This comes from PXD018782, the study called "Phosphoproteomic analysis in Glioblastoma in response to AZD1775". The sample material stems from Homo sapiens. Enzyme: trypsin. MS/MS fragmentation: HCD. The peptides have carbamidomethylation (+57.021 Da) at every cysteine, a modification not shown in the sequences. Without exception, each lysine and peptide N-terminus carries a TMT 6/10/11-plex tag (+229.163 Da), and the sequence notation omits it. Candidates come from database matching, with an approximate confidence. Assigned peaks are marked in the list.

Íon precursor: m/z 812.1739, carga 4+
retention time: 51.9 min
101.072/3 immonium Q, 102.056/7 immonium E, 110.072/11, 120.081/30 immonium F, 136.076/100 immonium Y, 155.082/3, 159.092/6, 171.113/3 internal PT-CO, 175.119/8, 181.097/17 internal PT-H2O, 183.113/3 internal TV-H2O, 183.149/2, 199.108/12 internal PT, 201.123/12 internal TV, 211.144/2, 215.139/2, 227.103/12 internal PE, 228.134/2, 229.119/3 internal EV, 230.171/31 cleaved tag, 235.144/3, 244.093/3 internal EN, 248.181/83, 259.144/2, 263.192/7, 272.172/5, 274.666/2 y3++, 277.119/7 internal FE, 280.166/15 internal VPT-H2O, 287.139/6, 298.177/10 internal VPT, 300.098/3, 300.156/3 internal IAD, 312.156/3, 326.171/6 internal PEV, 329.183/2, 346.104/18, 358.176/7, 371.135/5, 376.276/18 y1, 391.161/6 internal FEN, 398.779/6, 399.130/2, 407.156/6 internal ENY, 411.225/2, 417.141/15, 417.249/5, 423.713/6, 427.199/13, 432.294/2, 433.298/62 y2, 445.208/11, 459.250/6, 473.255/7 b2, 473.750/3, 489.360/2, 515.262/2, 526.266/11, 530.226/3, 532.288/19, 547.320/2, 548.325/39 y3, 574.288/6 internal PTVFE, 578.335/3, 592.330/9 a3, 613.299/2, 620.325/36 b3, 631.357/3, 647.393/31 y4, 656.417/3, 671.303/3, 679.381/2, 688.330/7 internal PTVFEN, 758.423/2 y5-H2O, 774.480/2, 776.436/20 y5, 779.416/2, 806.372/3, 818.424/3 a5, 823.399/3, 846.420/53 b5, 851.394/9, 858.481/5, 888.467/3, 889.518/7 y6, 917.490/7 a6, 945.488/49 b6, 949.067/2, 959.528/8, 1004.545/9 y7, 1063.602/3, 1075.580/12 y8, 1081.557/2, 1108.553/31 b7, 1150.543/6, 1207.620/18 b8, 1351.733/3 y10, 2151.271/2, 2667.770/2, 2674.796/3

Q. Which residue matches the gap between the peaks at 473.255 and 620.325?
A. The observed gap, 147.070, agrees with the residue mass of phenylalanine (F), 147.068.

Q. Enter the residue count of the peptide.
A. Its length is 24 residues.

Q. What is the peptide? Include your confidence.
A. DQFPEVYVPTVFENYIADIEVDGK
Estimated confidence: 0.99

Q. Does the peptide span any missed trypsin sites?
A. Count: 0.